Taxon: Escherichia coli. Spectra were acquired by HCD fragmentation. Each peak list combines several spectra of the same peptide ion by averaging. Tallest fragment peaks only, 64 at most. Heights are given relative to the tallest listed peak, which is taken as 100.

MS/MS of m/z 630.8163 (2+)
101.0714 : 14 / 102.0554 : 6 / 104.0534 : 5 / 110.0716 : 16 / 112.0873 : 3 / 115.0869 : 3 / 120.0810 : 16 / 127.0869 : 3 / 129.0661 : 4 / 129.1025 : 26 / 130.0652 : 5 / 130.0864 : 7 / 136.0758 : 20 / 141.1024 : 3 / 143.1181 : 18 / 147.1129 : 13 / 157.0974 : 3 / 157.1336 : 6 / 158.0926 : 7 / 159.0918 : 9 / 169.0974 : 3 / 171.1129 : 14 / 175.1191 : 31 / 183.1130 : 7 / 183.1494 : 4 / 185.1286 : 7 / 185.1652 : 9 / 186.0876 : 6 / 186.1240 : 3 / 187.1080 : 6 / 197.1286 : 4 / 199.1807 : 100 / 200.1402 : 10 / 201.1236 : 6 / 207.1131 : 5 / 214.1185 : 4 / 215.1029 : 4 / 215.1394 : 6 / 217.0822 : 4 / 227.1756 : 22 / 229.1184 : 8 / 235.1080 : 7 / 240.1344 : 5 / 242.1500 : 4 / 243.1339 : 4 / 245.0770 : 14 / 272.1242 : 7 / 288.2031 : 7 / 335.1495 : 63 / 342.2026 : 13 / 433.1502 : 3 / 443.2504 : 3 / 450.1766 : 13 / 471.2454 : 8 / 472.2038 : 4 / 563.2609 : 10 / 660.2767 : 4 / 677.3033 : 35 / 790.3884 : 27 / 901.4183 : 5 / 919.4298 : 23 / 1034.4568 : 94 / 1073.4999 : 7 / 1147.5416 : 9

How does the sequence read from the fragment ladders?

Given a precursor m/z of 630.8163 and a charge of 2+, the neutral mass equals 1259.618 Da.

For the y series, read from the C-terminus and start from water plus a proton (19.018):
y1 175.1191: +156.1013 = R
y? 335.1495: +160.0304 = a gap that may be C + G (this step gives no order)
y? 450.1766: +115.0271 = D
y? 563.2609: +113.0843 = L/I
y? 677.3033: +114.0424 = N
y? 790.3884: +113.0851 = L/I
y? 919.4298: +129.0414 = E
y? 1034.4568: +115.0270 = D
y? 1147.5416: +113.0848 = L/I
MH+ exceeds the last y ion by 113.08, corresponding to L/I

From the N-terminus, the b series, with one proton (1.007) as its origin:
b2 227.1756: +226.1683 = perhaps L/I + L/I
b3 342.2026: +115.0270 = D
b4 471.2454: +129.0428 = E

Sequence with mass gaps: LLDELNLD{160.0304}R. Leu and Ile weigh the same, so both are written L.

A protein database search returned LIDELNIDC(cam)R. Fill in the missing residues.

160.0304 Da is C(cam), whose residues add up to 160.031.
Calculated mass 1259.618 Da; observed 1259.618 Da.

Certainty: 99%
Assigned peaks:
102.0554 imm E
112.0873 imm R-NH3
158.0926 y1-NH3
175.1191 y1
199.1807 a2
201.1236 internal-ID-CO
215.1394 internal-EL-CO
217.0822 internal-DE-CO
227.1756 b2
229.1184 internal-ID
243.1339 internal-EL
245.0770 internal-DE
335.1495 y2
342.2026 b3
433.1502 y3-NH3
443.2504 a4
450.1766 y3
471.2454 b4
472.2038 internal-DELN
563.2609 y4
660.2767 y5-NH3
677.3033 y5
790.3884 y6
901.4183 y7-H2O
919.4298 y7
1034.4568 y8
1147.5416 y9